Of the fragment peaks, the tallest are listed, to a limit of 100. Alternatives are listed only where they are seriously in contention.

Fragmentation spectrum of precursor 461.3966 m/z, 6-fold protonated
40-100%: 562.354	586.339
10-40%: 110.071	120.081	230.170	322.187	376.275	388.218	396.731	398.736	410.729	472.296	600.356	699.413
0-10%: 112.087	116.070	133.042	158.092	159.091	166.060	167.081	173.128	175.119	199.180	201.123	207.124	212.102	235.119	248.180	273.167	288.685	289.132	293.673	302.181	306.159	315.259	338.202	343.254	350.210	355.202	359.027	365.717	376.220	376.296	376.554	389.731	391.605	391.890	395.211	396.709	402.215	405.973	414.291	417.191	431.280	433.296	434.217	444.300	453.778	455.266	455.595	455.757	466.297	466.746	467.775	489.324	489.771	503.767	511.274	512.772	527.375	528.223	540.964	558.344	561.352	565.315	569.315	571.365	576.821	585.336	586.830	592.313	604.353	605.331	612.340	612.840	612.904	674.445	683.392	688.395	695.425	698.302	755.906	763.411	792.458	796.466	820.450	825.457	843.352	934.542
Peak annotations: 175.12 y(1) +R; 306.16 y(2) +M; 434.22 y(3) +Q; 466.30 b(2) +[TMT6plex]-HV; 302.18 b(3)^2+ +H; 934.54 b(6) +AFI; 467.78 b(6)^2+; 586.83 b(8)^2+ +HT; 158.09 y(1)-NH3; 289.13 y(2)-NH3; 417.19 y(3)-NH3; 755.91 b(12)-H2O^2+; 110.07 imm H; 112.09 imm R-NH3; 120.08 imm F; 133.04 imm C(cam); 230.17 tag ion
Best hit: [TMT6plex]-HVHAFIHTPTGTHFC[Carbamidomethyl]EVEQMR
Confidence: 90%
Chemical formula: C119[13C]4H184N35[15N]O33S2
Calculated monoisotopic mass: 2762.3372 Da
Backbone bonds with an ion: 7 of 20
Protein: Uricase (Uox, P25688)
Protein positions: 127-147
Observed mass: 2762.336 Da

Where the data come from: Biological source: Mus musculus. Recorded for this sample: strain: C57BL/6N; sex: male and female mixed in TMT set. Proteolysis was carried out with trypsin. How were the spectra acquired? On Orbitrap Exploris 240, using HCD.